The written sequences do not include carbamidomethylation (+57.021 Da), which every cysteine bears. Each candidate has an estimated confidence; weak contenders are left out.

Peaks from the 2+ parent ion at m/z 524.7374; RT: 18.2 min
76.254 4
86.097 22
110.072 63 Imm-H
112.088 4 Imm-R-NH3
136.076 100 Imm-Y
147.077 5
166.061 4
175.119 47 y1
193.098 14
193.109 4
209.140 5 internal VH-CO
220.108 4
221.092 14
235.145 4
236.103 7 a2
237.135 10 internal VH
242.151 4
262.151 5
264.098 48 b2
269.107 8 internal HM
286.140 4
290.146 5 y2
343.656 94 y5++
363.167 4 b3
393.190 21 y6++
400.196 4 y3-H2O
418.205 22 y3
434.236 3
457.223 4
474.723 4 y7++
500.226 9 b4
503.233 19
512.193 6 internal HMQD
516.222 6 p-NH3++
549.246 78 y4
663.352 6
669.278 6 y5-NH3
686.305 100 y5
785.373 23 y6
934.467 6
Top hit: [+43.0058]-GYVHMQDR
Match confidence: 90%
Elemental formula: C43H65N15O14S; Error: +4.4 ppm; Share of listed intensity explained: 84%

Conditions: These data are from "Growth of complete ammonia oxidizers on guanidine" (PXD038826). Sample source (organism): Candidatus Nitrospira inopinata. Protein cleavage by trypsin. Acquired on Q Exactive HF with HCD.